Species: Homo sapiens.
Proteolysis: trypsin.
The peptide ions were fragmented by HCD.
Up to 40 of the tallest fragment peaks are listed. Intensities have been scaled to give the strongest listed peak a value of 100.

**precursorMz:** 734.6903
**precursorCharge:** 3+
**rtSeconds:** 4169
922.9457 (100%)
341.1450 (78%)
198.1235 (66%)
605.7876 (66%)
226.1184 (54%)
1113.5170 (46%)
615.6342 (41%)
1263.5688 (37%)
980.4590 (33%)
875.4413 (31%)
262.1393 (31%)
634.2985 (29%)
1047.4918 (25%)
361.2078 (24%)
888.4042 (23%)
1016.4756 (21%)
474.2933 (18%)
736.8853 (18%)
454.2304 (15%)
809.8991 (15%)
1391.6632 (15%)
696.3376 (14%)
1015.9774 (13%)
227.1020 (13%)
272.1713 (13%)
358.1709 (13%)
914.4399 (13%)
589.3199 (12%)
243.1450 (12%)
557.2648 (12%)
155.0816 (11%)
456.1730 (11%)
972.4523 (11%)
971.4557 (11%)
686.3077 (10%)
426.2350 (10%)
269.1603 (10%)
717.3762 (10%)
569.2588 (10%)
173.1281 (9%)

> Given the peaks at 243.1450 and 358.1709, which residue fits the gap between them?
The difference is 115.0259, which corresponds to aspartate (D), residue mass 115.0269.

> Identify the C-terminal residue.
It is lysine (K).

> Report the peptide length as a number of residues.
A total of 20 residues.

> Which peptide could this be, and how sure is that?
[Carbamyl]-KADPENIKSEGDGTQDIVDK (confidence 99%)

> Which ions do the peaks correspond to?
- 226.1184: b2-17
- 227.1020: int PE
- 243.1450: b2
- 262.1393: y2
- 341.1450: b3-17
- 358.1709: b3
- 361.2078: y3
- 454.2304: int PENI
- 456.1730: int DPEN
- 474.2933: y4
- 589.3199: y5
- 615.6342: y17(3+)
- 696.3376: y13(2+)
- 717.3762: y6
- 809.8991: y15(2+)
- 875.4413: y8
- 914.4399: y17-17(2+)
- 922.9457: y17(2+)
- 971.4557: y18-18(2+)
- 980.4590: y18(2+)
- 1015.9774: y19(2+)
- 1016.4756: y19(2+) 13C
- 1047.4918: y10
- 1263.5688: y12
- 1391.6632: y13